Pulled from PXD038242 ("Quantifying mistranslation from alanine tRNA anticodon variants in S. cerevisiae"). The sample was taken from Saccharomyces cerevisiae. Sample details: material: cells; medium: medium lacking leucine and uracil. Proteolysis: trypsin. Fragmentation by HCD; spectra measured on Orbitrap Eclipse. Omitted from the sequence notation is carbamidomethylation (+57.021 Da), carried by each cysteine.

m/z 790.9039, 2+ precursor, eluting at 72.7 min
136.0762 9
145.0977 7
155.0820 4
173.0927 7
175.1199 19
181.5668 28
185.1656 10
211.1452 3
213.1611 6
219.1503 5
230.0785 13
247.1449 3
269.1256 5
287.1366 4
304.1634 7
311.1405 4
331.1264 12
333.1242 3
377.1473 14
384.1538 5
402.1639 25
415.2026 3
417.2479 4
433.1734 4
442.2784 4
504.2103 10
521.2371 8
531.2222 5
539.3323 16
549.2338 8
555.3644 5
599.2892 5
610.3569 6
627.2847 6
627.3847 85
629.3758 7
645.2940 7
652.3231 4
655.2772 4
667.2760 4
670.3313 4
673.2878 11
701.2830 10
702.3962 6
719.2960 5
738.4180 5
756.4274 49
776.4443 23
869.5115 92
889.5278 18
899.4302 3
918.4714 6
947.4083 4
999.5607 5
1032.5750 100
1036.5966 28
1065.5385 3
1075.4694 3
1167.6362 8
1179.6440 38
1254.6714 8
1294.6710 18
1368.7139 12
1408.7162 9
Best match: ATNDFYLEPLIER
Est. probability: 99%
Error: +3.2 ppm
Share of listed intensity explained: 66%
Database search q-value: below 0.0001
Source protein: Iron transport multicopper oxidase FET5 (FET5, P43561)
Protein's organism: Saccharomyces cerevisiae
Neutral mass: 1579.793 Da
Labelled peaks:
136.0762 9 Imm-Y
145.0977 7 a2
155.0820 4 b2-H2O
173.0927 7 b2
175.1199 19 y1
181.5668 28 ?
185.1656 10 ?
211.1452 3 internal PL
213.1611 6 ?
219.1503 5 ?
230.0785 13 internal ND
247.1449 3 ?
269.1256 5 b3-H2O
287.1366 4 b3
304.1634 7 y2
311.1405 4 internal FY
331.1264 12 internal TND
333.1242 3 ?
377.1473 14 internal NDF
384.1538 5 b4-H2O
402.1639 25 b4
415.2026 3 ?
417.2479 4 y3
433.1734 4 ?
442.2784 4 ?
504.2103 10 ?
521.2371 8 a5
531.2222 5 b5-H2O
539.3323 16 ?
549.2338 8 b5
555.3644 5 ?
599.2892 5 ?
610.3569 6 y5-NH3
627.2847 6 ?
627.3847 85 y5
629.3758 7 ?
645.2940 7 ?
652.3231 4 ?
655.2772 4 ?
667.2760 4 ?
670.3313 4 ?
673.2878 11 ?
701.2830 10 ?
702.3962 6 ?
719.2960 5 ?
738.4180 5 y6-H2O
756.4274 49 y6
776.4443 23 ?
869.5115 92 y7
889.5278 18 ?
899.4302 3 ?
918.4714 6 ?
947.4083 4 ?
999.5607 5 ?
1032.5750 100 y8
1036.5966 28 ?
1065.5385 3 ?
1075.4694 3 ?
1167.6362 8 ?
1179.6440 38 y9
1254.6714 8 ?
1294.6710 18 y10
1368.7139 12 ?
1408.7162 9 y11